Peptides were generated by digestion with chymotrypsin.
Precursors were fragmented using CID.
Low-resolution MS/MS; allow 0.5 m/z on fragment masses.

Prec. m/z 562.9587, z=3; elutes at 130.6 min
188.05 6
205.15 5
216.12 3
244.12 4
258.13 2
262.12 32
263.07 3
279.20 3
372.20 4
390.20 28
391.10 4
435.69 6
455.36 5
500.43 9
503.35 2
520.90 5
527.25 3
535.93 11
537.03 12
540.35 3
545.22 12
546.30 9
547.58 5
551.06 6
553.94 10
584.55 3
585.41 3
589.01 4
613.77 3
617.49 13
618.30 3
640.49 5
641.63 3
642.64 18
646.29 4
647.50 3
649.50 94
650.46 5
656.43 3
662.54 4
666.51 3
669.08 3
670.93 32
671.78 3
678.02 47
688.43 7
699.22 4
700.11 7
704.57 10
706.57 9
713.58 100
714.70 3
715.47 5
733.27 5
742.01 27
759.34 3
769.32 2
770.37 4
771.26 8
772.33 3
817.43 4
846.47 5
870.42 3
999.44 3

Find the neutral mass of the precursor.
Subtract 1.00728 from the m/z and multiply the result by 3: 1685.854 Da.

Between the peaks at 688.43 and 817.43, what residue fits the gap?
The two peaks differ by 129.00; this matches glutamate (E), residue mass 129.04.

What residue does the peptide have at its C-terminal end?
Residue: tryptophan (W).

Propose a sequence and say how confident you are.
{"SGIASAAAAAVEAARGAGW": "very high, 99%"}

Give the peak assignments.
{"b17^2": 713.58, "b15^2": 649.50, "b16^2": 678.02, "y15-18^2": 670.93, "y2": 262.12, "y4": 390.20, "b18^2": 742.01, "y6": 617.49, "b13^2": 535.93, "b17-18^2": 704.57, "y16-18^2": 706.57, "b12^2": 500.43, "b10": 771.26, "y7": 688.43, "y1": 205.15, "y16^2": 715.47, "y4-18": 372.20, "y4 isotope": 391.10, "y8": 817.43, "b7-18": 540.35, "y6 isotope": 618.30, "b12": 999.44, "b10 isotope": 772.33, "b11": 870.42, "b3": 258.13}

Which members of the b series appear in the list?
b3, b10, b11, b12, b13, b15, b16, b17 and b18.